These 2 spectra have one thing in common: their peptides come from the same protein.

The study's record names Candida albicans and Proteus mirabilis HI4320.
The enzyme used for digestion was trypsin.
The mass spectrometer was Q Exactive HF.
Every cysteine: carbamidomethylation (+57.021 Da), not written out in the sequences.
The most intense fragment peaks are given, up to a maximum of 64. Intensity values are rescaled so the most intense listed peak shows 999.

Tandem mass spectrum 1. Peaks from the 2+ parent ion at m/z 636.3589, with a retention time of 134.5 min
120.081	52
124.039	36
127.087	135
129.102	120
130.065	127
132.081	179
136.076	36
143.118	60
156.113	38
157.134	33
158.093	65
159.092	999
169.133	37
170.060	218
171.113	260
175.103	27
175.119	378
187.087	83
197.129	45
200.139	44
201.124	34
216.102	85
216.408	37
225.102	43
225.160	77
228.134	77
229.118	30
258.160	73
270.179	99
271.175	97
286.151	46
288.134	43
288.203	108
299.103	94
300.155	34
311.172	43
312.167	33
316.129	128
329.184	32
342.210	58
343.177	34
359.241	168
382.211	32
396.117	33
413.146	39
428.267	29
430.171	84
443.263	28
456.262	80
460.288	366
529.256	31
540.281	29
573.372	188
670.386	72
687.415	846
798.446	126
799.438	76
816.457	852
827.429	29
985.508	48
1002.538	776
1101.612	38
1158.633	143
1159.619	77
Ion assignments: 175.119 = y1, 288.203 = y2, 359.241 = y3, 460.288 = y4, 573.372 = y5, 687.415 = y6, 816.457 = y7, 1002.538 = y8, 1101.612 = y9, 1158.633 = y10, 171.113 = b2, 270.179 = b3, 456.262 = b4, 158.093 = y1-NH3, 271.175 = y2-NH3, 342.210 = y3-NH3, 443.263 = y4-NH3, 670.386 = y6-NH3, 798.446 = y7-H2O, 799.438 = y7-NH3, 985.508 = y8-NH3, 143.118 = a2, 428.267 = a4, 200.139 = int(NL-CO), 228.134 = int(NL), 288.134 = int(WE-CO), 311.172 = int(NLT-H2O), 316.129 = int(WE), 329.184 = int(NLT), 343.177 = int(GVW), 430.171 = int(WEN), 159.092 = Imm-W
Call: LGVWENLTALR
Certainty: 0.99
Runners-up: none

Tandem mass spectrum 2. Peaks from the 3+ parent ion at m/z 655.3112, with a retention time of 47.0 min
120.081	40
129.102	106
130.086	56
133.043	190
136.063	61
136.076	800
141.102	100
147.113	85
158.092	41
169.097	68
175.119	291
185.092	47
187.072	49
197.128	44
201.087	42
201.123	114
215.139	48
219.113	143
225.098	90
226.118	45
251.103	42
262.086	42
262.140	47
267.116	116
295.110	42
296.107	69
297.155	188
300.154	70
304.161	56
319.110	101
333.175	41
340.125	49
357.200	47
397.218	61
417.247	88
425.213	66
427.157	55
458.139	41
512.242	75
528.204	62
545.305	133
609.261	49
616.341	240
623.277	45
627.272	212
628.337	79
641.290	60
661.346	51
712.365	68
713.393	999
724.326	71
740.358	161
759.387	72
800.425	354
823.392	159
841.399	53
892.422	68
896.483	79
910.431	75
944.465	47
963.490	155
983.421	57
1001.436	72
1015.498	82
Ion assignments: 175.119 = y1, 304.161 = y2, 417.247 = y3, 545.305 = y4, 616.341 = y5, 713.393 = y6, 357.200 = y6(2+), 800.425 = y7, 963.490 = y8, 201.123 = b2, 425.213 = b4, 512.242 = b5, 627.272 = b6, 740.358 = b7, 841.399 = b8, 1001.436 = b9, 158.092 = y1-NH3, 609.261 = b6-H2O, 823.392 = b8-H2O, 983.421 = b9-H2O, 397.218 = a4, 712.365 = a7, 141.102 = int(PA-CO), 169.097 = int(PA), 185.092 = int(SP), 197.128 = int(IT-H2O), 215.139 = int(IT), 225.098 = int(SH), 251.103 = int(YS), 262.086 = int(TC), 297.155 = int(PAQ), 340.125 = int(HSD), 427.157 = int(SHSD), 133.043 = Imm-C(cam), 136.076 = Imm-Y
Call: VTSHSDITCYSPAQIER
Certainty: 0.99
Runners-up: none

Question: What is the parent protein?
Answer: Monooxygenase (visC, B4F0P0, Proteus mirabilis).

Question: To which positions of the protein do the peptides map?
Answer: LGVWENLTALR (65-75), VTSHSDITCYSPAQIER (122-138).

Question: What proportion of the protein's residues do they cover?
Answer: Residue count: 28 covered of 411 total (7%).